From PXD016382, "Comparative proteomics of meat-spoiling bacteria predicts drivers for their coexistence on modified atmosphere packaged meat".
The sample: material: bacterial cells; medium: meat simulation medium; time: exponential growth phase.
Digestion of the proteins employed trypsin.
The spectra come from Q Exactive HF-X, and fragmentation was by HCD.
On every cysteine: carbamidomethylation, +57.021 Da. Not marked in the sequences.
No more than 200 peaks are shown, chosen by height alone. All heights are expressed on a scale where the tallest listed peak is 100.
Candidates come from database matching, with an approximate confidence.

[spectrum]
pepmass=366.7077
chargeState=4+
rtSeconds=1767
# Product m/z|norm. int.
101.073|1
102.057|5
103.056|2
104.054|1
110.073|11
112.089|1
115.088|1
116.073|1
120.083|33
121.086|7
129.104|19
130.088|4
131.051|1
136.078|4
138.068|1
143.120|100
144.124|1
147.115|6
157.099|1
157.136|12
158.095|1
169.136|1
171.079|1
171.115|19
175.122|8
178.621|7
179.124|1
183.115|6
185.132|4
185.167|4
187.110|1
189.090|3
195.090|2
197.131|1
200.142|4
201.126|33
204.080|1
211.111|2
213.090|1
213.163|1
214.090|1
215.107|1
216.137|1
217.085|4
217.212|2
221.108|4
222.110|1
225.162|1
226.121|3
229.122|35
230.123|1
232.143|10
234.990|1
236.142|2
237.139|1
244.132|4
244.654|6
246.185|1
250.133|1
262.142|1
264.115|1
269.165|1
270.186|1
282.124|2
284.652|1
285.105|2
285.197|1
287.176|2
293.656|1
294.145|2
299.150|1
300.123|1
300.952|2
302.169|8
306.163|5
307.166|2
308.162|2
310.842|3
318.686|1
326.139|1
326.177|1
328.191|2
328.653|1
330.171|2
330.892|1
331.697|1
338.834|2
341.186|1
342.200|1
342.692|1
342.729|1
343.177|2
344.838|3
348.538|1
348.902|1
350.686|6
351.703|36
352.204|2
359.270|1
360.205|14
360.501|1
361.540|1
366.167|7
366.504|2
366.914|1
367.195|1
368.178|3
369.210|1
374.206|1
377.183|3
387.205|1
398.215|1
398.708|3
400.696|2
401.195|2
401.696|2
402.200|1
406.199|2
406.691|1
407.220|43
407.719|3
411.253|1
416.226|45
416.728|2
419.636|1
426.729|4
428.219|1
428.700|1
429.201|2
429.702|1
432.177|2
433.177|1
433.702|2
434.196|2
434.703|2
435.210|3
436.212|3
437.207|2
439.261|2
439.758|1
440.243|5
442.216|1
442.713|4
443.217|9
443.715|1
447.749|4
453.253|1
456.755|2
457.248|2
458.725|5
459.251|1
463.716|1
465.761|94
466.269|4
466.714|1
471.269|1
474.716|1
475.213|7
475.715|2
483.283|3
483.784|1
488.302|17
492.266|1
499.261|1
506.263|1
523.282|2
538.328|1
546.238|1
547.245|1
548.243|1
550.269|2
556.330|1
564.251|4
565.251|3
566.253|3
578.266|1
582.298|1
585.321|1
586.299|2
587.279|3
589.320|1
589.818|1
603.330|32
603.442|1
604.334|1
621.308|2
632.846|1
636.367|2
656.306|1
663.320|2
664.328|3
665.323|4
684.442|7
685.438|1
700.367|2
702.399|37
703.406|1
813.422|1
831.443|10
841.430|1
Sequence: AKSPDSGHPVELVK (prob. 90%)
PTMs: none | Calculated monoisotopic mass: 1462.7780 Da | Matched intensity: 8% | Bond coverage: 10 of 13 | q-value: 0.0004 | Protein match: Methionine--tRNA ligase (metS, A0A1D2KGM5) | Protein positions: 156-169 | Residues whose order the peaks leave open: A1-K2, P4-D5, P9-V10
Identified fragments:
- 102.057: imm(E)
- 110.073: imm(H)
- 129.104: y1-H2O
- 130.088: y1-NH3
- 147.115: y1
- 183.115: b2-NH3
- 200.142: b2
- 246.185: y2
- 250.133: b5 2+
- 269.165: b3-H2O
- 287.176: b3
- 326.177: b10 3+
- 342.729: y6 2+
- 359.270: y3
- 411.253: y7 2+
- 483.283: y9 2+
- 483.784: y9 2+ isotope
- 499.261: b5
- 586.299: b6
- 589.320: y11 2+
- 589.818: y11 2+ isotope
- 632.846: y12 2+
- 684.442: y6
Likely interfering peptide: FM[+15.9949]HVEEMR, charge 3, m/z 365.50; its peaks: y1 175.122, y2 306.163, b3 432.177, y3 435.210, y4 564.251, y5 663.320